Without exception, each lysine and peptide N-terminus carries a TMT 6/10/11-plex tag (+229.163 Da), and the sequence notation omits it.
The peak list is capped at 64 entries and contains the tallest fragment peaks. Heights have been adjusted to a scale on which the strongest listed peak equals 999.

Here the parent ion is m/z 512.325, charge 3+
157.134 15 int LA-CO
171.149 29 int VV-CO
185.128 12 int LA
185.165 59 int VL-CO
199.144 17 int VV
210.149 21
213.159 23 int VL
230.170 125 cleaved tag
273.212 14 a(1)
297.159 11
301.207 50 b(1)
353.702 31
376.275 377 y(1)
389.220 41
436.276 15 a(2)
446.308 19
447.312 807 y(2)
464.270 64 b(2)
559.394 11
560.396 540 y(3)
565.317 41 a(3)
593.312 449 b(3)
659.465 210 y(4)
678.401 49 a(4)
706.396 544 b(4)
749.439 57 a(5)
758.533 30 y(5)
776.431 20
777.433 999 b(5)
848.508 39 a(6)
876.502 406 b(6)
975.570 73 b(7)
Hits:
- AYELAVVLAK (almost certain, 99%)
PTMs: only the fixed ones
Formula: C67[13C]8H125N13[15N]2O18
Bonds covered: 9 of 9
Source protein: 26S proteasome non-ATPase regulatory subunit 5 (CG12096, Q9VYG1)
Order taken from the database: none

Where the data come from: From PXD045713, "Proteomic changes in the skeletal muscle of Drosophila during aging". Species of origin: Drosophila melanogaster. Sample details: run type: fraction series; strain: w1118; material: thorax (skeletal muscle), male; mixed conditions: age 1 week and 8 weeks; fraction: 7. Digest: trypsin. Measured on Orbitrap Fusion (HCD).